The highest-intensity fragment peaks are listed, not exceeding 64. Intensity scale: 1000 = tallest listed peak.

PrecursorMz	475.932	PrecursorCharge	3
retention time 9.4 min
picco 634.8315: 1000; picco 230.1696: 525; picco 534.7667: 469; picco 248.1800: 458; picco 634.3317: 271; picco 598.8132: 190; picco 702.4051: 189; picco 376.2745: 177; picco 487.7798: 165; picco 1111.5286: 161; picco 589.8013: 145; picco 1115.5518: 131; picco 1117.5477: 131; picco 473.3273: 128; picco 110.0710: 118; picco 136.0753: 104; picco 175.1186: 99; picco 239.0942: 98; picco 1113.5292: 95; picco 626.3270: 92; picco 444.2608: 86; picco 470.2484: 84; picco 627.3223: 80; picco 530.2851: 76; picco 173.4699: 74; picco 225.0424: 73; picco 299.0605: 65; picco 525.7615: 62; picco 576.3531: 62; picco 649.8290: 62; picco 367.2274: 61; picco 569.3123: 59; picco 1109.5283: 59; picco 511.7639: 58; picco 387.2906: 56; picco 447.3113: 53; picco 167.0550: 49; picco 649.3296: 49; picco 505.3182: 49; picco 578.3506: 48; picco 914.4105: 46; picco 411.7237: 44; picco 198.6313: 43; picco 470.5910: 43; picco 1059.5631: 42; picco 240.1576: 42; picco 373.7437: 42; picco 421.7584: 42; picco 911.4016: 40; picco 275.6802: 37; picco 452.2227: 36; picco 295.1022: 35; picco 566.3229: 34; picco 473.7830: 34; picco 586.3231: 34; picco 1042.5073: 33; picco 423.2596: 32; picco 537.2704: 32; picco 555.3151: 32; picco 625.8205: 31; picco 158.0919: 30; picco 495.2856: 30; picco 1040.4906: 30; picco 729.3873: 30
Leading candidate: no reliable match

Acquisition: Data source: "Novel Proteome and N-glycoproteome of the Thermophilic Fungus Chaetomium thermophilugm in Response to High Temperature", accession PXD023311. Taxonomy: Thermochaetoides thermophila. Sample details: strain: CGMCC 3.17990; material: mycelium; medium: CCM medium; time: 3 days growth; temperature: 30, 50 and 55 °C mixed in one TMT set; fraction: 18. Cleaved with trypsin. MS2 spectra: HCD, acquired on Q Exactive Plus.